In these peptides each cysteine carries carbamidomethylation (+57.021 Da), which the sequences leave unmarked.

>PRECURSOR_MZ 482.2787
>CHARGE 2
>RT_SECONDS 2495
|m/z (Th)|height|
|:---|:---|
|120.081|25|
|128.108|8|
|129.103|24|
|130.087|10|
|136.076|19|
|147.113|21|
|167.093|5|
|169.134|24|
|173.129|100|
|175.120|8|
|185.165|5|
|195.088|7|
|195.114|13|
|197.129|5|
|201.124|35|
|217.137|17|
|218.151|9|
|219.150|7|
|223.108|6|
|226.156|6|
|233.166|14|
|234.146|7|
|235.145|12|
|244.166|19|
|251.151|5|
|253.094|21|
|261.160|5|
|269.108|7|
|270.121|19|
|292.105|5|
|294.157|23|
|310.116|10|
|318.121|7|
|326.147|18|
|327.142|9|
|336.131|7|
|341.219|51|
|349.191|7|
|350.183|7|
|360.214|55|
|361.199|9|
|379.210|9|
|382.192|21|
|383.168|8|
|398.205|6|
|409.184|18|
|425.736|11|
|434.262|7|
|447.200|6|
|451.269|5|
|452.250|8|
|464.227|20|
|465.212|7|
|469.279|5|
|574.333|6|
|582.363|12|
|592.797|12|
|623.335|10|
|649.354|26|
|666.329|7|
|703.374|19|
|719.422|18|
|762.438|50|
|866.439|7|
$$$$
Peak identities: {"147.113": "y1", "244.166": "y2", "341.219": "y3", "469.279": "y4", "235.145": "y4(2+)", "582.363": "y5", "719.422": "y6", "360.214": "y6(2+)", "425.736": "y7(2+)", "382.192": "b3", "623.335": "b5", "129.103": "y1-H2O", "130.087": "y1-NH3", "226.156": "y2-H2O", "451.269": "y4-H2O", "452.250": "y4-NH3", "217.137": "a2", "379.210": "internal-HIQ"}
ID: LMHIQPPK
Probability correct: 99%
Modified residues: none | Matched intensity: 32% | Bond coverage: 7 of 7 | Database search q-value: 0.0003 | Source protein: Mediator of RNA polymerase II transcription subunit 19 (MED19, A0JLT2) | Species: Homo sapiens

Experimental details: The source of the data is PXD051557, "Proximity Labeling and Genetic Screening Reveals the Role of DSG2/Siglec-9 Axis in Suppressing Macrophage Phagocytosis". Sample species: Homo sapiens. The sample: strain: A375 melanoma cell line; material: cells; extract: streptavidin enrichment of biotinylated proteins. The proteins underwent trypsin digestion. Fragment spectra were generated by HCD and measured on Q Exactive.